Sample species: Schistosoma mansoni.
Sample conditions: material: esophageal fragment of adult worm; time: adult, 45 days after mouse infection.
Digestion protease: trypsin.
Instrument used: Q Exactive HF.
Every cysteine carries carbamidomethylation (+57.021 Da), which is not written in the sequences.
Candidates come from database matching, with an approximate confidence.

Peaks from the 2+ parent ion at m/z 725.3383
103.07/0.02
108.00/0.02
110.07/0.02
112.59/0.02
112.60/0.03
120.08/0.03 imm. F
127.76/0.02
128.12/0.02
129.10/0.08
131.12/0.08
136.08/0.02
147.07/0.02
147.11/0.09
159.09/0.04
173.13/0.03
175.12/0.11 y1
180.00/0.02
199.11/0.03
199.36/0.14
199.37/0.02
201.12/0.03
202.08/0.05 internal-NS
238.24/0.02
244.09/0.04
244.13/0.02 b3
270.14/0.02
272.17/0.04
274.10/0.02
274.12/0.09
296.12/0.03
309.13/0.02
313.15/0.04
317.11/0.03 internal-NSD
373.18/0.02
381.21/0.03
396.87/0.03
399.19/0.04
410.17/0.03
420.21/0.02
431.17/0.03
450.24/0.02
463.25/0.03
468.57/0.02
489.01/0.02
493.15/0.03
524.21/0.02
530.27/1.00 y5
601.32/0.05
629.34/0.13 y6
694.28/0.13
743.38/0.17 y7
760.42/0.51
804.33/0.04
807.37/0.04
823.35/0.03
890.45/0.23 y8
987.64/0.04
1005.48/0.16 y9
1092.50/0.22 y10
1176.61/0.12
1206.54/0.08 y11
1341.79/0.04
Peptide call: SGVNSDFNVPGNSR
Probability: 0.99
Modifications: none
Elemental formula: C59H92N20O23
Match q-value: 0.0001
Neutral mass: 1448.662 Da